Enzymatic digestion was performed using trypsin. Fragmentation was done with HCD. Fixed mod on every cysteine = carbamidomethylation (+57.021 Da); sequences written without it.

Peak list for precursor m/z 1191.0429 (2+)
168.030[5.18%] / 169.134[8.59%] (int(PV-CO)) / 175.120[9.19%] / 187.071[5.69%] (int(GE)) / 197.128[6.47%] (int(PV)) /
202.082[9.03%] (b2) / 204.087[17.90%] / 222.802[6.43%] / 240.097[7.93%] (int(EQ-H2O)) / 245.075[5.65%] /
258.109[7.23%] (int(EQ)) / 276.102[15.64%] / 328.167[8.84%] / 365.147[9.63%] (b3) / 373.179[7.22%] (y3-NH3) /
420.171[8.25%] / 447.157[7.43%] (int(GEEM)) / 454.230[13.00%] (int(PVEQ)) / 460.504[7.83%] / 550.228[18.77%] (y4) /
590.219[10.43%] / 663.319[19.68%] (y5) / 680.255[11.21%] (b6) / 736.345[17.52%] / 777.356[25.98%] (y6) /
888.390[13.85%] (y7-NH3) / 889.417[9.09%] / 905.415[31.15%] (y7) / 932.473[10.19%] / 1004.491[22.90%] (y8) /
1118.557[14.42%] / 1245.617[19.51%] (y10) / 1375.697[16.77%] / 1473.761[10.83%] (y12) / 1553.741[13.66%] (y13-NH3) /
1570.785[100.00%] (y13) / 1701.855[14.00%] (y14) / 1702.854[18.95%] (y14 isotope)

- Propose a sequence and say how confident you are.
  NSYGEEMPVEQLVQNLCNEK
Posterior probability: 0.99

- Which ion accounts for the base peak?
  m/z 1570.785 corresponds to y13, i.e. the last 13 residues (PVEQLVQNLCNEK), charge 1+.

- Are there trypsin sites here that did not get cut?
  No missed cleavages.

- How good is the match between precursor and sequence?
  Calculation gives m/z 1191.0410, hence an error of +1.6 ppm.